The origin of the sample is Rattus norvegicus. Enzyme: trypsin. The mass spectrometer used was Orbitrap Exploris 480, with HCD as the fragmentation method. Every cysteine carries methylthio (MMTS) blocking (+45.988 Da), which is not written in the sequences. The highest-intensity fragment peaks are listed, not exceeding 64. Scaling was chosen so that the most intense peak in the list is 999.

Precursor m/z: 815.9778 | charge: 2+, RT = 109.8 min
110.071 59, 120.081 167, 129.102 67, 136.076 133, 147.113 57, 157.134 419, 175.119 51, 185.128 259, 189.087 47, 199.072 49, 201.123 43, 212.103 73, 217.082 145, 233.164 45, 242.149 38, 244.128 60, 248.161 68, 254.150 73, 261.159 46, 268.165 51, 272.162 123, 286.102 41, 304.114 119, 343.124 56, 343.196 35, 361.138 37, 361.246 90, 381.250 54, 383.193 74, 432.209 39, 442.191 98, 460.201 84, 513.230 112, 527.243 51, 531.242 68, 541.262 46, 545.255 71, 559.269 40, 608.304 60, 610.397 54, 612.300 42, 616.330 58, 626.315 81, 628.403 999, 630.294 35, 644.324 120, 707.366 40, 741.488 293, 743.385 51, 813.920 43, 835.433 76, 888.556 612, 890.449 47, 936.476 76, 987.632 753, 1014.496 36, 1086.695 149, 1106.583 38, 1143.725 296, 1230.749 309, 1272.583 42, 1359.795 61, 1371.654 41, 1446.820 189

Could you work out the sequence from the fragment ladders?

The 2+ precursor at m/z 815.9778 corresponds to a neutral mass of 1629.941 Da.

y fragments, read from the C-terminus, starting with one water and one proton (19.018):
y1 147.113: +128.095 = K
y2 248.161: +101.048 = T
y3 361.246: +113.085 = L/I
y? 628.403: +267.157 = unidentified residues
y? 741.488: +113.085 = L/I
y? 888.556: +147.068 = F
y? 987.632: +99.076 = V
y? 1086.695: +99.063 = V
y? 1143.725: +57.030 = G
y? 1230.749: +87.024 = S
y? 1359.795: +129.046 = E
y? 1446.820: +87.025 = S
Last y ion to whole peptide (MH+): 184.13 = a gap that fits A + L/I (order open)

From a start of one proton (1.007), the b ions read from the N-terminal end:
b2 185.128: +184.121 = a gap that fits A + L/I (order open)
b3 272.162: +87.034 = S
b? 545.255: +273.093 = a gap that fits S + W (order open)
b? 644.324: +99.069 = V
b? 743.385: +99.061 = V

From these steps alone: [184.121 Da]SESGVVFL[267.157 Da]LTK. Leu and Ile weigh the same, so both are written L.

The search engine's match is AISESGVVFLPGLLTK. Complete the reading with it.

184.121: AI, 184.121 by calculation
267.157: PGL, 267.158 by calculation
The whole peptide comes to 1629.934 Da, against 1629.941 measured.

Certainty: very high
Peak identities: 120.081: immonium F; 129.102: y(1)-H2O+; 147.113: y(1)+; 157.134: a(2)+; 185.128: b(2)+; 189.087: internal SE-CO; 199.072: internal SE-H2O; 201.123: internal IS; 217.082: internal SE; 233.164: internal FL-CO; 244.128: internal SGV; 248.161: y(2)+; 254.150: b(3)-H2O+; 261.159: internal FL; 268.165: internal LPG; 272.162: b(3)+; 286.102: internal SES-H2O; 304.114: internal SES; 343.196: internal SGVV; 361.138: internal SESG; 361.246: y(3)+; 381.250: internal LPGL; 383.193: b(4)-H2O+; 527.243: b(6)-H2O+; 545.255: b(6)+; 610.397: y(6)-H2O+; 616.330: a(7)+; 626.315: b(7)-H2O+; 628.403: y(6)+; 644.324: b(7)+; 741.488: y(7)+; 743.385: b(8)+; 888.556: y(8)+; 987.632: y(9)+; 1086.695: y(10)+; 1143.725: y(11)+; 1230.749: y(12)+; 1359.795: y(13)+; 1446.820: y(14)+